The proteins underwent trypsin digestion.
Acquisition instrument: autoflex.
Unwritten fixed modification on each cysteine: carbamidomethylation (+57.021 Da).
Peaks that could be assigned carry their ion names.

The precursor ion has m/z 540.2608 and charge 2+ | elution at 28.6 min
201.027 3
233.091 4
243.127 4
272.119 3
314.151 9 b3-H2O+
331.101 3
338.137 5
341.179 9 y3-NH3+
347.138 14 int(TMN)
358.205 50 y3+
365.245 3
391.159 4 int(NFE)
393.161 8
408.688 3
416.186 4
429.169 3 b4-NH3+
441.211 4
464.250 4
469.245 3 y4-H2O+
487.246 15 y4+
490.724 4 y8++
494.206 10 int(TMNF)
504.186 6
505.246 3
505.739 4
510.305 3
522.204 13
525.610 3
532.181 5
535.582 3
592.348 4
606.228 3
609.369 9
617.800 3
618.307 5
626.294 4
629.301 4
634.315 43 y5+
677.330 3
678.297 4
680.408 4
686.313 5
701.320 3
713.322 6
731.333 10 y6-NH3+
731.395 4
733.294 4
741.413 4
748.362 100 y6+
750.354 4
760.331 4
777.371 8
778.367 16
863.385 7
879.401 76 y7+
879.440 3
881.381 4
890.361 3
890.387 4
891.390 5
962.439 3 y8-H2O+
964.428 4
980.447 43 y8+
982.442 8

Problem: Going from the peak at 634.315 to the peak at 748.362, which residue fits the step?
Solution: Spacing 114.047 -> asparagine (N), residue mass 114.043.

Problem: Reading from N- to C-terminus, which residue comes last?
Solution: It is lysine (K).

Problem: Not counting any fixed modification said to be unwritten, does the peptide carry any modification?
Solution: No modification to report.

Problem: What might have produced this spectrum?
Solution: VTMNFEPNK [very strong]

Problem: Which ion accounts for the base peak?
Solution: Ion y6+ is the peak at m/z 748.362: the last 6 residues (NFEPNK), charge 1+.

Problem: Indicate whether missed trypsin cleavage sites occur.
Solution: No missed sites.

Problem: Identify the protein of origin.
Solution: Integrin alpha-1 (ITGA1, P56199), residues 672 to 680.